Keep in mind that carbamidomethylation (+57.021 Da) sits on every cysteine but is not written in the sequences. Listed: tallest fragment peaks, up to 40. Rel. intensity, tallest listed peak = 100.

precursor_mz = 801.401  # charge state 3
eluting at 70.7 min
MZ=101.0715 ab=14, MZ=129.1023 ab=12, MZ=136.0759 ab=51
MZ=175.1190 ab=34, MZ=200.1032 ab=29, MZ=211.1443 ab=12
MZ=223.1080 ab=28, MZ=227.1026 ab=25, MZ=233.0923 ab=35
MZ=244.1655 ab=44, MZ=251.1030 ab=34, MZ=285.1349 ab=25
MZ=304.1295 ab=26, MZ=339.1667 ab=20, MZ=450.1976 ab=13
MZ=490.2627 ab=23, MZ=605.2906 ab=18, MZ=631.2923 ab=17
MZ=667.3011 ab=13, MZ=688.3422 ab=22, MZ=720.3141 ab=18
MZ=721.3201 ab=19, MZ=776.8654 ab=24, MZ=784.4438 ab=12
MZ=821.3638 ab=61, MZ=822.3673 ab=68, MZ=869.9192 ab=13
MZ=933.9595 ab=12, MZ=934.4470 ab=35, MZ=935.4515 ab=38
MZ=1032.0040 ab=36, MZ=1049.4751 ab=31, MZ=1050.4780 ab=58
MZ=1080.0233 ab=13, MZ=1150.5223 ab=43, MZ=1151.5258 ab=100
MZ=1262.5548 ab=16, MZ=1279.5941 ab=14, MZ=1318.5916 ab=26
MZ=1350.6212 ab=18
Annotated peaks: y2 at 244.17, y6 at 688.34, y13^2+ at 776.87, y15^2+ at 869.92, y16^2+ at 933.96, y18^2+ at 1032.00, b2 at 211.14, b19^2+ at 1080.02, y1-H2O at 129.10, immonium Q at 101.07
Ranked matches:
#1 IPEPVQSVPEEESHRESEVPK [fairly confident, 90%]
PTMs: none | Elemental formula: C103H164N28O38 | Calculated mass: 2401.1761 Da | Bonds covered: 7 of 20 | Source protein: Ankyrin-2 (ANK2, Q01484) | Location: 2092-2112 | Observed mass: 2401.181 Da | Order not shown by the fragments: I1-P2, P4-V5, S7-V8, P9-R15, E16-V19, P20-K21
Another precursor seems to contribute: YSAQTDITDDSLDR, 2+, precursor 800.36. Ions: y1 at 175.12, b2 at 251.10, b4 at 450.20, y4 at 490.26, y5 at 605.29, y6 at 720.31, y7 at 821.36, y8 at 934.45, y9 at 1049.48, y10 at 1150.52

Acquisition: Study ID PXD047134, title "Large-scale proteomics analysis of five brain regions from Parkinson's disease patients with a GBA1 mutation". The sample comes from Homo sapiens. Sample details: material: brain tissue; clinical group: idiopathic Parkinson's disease. The digesting enzyme was trypsin. Instrument: Q Exactive HF (fragmentation by HCD).